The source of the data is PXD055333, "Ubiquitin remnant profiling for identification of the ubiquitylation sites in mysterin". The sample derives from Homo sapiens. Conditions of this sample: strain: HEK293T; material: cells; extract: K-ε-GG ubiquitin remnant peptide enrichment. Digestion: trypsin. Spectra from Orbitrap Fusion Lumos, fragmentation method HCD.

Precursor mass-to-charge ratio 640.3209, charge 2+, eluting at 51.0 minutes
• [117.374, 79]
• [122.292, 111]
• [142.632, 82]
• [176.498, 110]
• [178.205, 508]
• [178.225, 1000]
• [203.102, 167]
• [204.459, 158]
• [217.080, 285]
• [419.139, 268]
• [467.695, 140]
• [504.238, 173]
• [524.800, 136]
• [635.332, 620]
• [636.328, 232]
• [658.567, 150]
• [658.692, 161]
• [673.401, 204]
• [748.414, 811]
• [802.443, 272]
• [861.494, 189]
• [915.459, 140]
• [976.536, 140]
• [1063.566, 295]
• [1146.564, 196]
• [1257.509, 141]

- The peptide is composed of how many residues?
  Number of residues: 10.

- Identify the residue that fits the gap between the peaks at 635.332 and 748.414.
  The interval measures 113.082 and matches leucine or isoleucine (L/I), residue mass 113.084.

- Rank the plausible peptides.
  TDSDIISK[GG]MR (0.99)

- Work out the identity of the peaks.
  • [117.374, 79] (?)
• [122.292, 111] (?)
• [142.632, 82] (?)
• [176.498, 110] (?)
• [178.205, 508] (?)
• [178.225, 1000] (?)
• [203.102, 167] (?)
• [204.459, 158] (?)
• [217.080, 285] (b2)
• [419.139, 268] (b4)
• [467.695, 140] (?)
• [504.238, 173] (?)
• [524.800, 136] (?)
• [635.332, 620] (y4)
• [636.328, 232] (?)
• [658.567, 150] (?)
• [658.692, 161] (?)
• [673.401, 204] (?)
• [748.414, 811] (y5)
• [802.443, 272] (?)
• [861.494, 189] (y6)
• [915.459, 140] (?)
• [976.536, 140] (y7)
• [1063.566, 295] (y8)
• [1146.564, 196] (?)
• [1257.509, 141] (?)

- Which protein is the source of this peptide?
  U2 small nuclear ribonucleoprotein B'' (SNRPB2, P08579), residues 86 to 95.

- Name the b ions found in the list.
  b2 and b4.

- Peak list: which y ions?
  y4, y5, y6, y7 and y8.

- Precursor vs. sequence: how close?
  Expected m/z 640.3192; deviation +2.7 ppm.